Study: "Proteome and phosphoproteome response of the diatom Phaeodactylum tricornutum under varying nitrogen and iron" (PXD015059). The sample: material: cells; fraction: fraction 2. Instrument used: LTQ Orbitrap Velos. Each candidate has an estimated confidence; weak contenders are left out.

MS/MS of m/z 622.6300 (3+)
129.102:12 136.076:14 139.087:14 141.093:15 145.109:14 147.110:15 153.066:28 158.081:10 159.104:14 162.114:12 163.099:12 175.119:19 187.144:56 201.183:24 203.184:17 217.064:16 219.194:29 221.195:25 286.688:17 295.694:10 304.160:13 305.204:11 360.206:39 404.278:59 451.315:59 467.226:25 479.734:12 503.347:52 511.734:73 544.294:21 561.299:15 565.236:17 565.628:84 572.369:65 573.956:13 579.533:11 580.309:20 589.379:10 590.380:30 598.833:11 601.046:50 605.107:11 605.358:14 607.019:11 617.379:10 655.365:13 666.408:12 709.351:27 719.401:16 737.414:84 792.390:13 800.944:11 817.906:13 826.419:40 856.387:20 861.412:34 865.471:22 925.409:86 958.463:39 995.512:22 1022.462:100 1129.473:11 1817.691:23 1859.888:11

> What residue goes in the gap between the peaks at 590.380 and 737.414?
A gap of 147.034 fits methionine (M) with oxidation, residue mass 147.035.

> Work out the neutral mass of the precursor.
Evaluating 3 × (m/z − 1.00728) gives 1864.868 Da.

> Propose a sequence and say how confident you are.
(+304.21)-VVSM(+15.99)P(+15.99)C(+57.02)M(+15.99)ELYER
Probability: 99%

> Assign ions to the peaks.
mz,ion
737.414,b4
572.369,b3-H2O
404.278,b1
503.347,b2
590.380,b3
709.351,y5
467.226,y3
856.387,y6
580.309,y4
175.119,y1
565.236,y8++
719.401,b4-H2O
136.076,immonium Y
304.160,y2
792.390,y6-CH4SO
1129.473,y8

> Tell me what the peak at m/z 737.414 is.
m/z 737.414 is due to b4, that is, the first 4 residues (VVSM), charge 1+.

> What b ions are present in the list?
b1, b2, b3 and b4.

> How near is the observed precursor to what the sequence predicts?
Computed m/z 622.6298, giving +0.3 ppm error.

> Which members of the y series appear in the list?
y1, y2, y3, y4, y5, y6 and y8.